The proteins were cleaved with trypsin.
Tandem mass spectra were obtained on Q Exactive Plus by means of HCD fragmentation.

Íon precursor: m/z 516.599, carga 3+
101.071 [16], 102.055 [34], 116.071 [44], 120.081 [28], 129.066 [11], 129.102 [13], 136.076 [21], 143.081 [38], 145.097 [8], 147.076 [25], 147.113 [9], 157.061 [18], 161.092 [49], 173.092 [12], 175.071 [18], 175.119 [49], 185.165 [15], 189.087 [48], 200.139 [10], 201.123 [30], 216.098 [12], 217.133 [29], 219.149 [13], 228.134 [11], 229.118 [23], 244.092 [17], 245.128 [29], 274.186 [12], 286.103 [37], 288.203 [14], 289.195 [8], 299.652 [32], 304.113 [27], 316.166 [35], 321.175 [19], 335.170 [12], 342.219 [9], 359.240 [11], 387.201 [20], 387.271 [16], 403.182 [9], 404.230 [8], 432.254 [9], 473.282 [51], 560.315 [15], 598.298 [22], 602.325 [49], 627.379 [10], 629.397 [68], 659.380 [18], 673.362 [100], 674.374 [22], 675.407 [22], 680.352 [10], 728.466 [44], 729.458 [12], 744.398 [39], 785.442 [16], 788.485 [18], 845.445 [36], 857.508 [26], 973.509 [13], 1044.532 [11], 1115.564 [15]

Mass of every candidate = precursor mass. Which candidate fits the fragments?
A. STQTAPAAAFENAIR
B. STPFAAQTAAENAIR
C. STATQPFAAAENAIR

Pick B, STPFAAQTAAENAIR.

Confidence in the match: 0.99
Assigned peaks: y1+ +R 175.119, y2+ +I 288.203, y3+ +A 359.240, y4+ +N 473.282, y5+ +E 602.325, y6+ +A 673.362, y7+ +A 744.398, y8+ +T 845.445, y9+ +Q 973.509, y10+ +A 1044.532, y13++ +PFA 680.352, b2+ +ST 189.087, a2+ 161.092, int. PFA 316.166, int. PFAA 387.201, immonium Q 101.071, immonium E 102.055, immonium F 120.081